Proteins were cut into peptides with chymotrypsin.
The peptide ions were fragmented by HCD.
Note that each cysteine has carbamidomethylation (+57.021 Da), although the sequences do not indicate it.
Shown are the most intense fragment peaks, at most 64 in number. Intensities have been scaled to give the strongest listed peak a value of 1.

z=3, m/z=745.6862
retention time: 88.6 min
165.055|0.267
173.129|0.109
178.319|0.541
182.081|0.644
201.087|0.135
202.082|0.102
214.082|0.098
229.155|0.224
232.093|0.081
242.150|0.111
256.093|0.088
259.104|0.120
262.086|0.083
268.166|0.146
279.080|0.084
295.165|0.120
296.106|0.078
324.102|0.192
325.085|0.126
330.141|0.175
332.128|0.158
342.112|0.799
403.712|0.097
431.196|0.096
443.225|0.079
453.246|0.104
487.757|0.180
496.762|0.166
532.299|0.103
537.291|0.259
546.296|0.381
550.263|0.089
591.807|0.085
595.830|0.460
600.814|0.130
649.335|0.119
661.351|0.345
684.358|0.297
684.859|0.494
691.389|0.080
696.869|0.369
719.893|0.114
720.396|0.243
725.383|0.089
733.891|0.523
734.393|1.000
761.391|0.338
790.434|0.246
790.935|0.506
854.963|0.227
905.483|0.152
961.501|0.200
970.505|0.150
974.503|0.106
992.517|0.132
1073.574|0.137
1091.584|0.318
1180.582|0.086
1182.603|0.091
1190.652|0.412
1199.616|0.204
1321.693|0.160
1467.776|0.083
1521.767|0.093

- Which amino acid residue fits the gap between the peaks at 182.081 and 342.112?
  The spacing of 160.031 matches cysteine (C) with carbamidomethylation, whose residue mass is 160.031.

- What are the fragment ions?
  y1 = 182.081, internal AE = 201.087, internal TC = 262.086, y2-H2O = 324.102, internal MAE = 332.128, y2 = 342.112, b8(2+) = 403.712, internal VMAE = 431.196, b9(2+) = 453.246, b10-H2O(2+) = 487.757, b10(2+) = 496.762, b11-H2O(2+) = 537.291, b11(2+) = 546.296, internal PTHVN(deam) = 550.263, b12(2+) = 595.830, internal PTHVN(deam)V = 649.335, b13(2+) = 661.351, b7 = 691.389, b14(2+) = 696.869, b15(2+) = 761.391, b9 = 905.483, b10-H2O = 974.503, b10 = 992.517, b11-H2O = 1073.574, b11 = 1091.584, b12 = 1190.652, b13 = 1321.693, b15 = 1521.767

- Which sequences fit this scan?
  AGKPTHVN(deam)VSVVMAEVDGTCY
How sure: 98%